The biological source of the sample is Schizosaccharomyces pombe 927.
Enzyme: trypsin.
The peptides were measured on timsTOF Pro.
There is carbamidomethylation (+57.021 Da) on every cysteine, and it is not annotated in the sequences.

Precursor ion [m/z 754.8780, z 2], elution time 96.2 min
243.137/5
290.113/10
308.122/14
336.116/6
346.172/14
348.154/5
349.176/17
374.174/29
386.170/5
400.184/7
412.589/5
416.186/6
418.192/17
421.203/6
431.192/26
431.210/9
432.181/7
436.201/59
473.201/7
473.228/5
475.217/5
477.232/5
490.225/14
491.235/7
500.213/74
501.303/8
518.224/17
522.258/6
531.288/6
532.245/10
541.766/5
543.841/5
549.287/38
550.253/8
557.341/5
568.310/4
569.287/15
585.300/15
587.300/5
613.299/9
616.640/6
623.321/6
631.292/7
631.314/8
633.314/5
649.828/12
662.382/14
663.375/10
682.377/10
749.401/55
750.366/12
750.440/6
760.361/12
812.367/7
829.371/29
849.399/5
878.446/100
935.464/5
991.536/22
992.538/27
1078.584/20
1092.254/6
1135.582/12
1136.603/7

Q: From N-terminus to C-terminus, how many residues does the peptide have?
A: The peptide is 14 residues long.

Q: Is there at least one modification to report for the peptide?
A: Yes - cyclisation to pyroglutamate on the N-terminus.

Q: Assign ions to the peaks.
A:
* 349.18 = y3+ +DSK
* 436.20 = y4+ +S
* 549.29 = y5+ +I
* 662.38 = y6+ +L
* 749.40 = y7+ +S
* 878.45 = y8+ +E
* 991.54 = y9+ +L
* 1078.58 = y10+ +S
* 1135.58 = y11+ +G
* 649.83 = y12++ +Y
* 374.17 = b3+ +[Gln->pyro-Glu]-QVY
* 431.19 = b4+ +G
* 518.22 = b5+ +S
* 631.31 = b6+ +L
* 760.36 = b7+ +E
* 418.19 = y4-H2O+
* 531.29 = y5-H2O+
* 431.21 = y8-NH3++
* 500.21 = b5-H2O+
* 613.30 = b6-H2O+
* 829.37 = b8-H2O+
* 346.17 = a3+
* 290.11 = int(YGS-H2O)
* 308.12 = int(YGS)

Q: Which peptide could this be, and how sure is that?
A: [Gln->pyro-Glu]-QVYGSLESLISDSK (high, 99%)

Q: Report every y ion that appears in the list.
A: y3, y4, y5, y6, y7, y8, y9, y10, y11 and y12.

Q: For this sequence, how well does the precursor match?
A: Since the calculated m/z is 754.8776, the error works out to +0.6 ppm.

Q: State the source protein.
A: Metaxin-like protein C409.19c (SPBC409.19c, Q9UUA5), residues 198 to 211.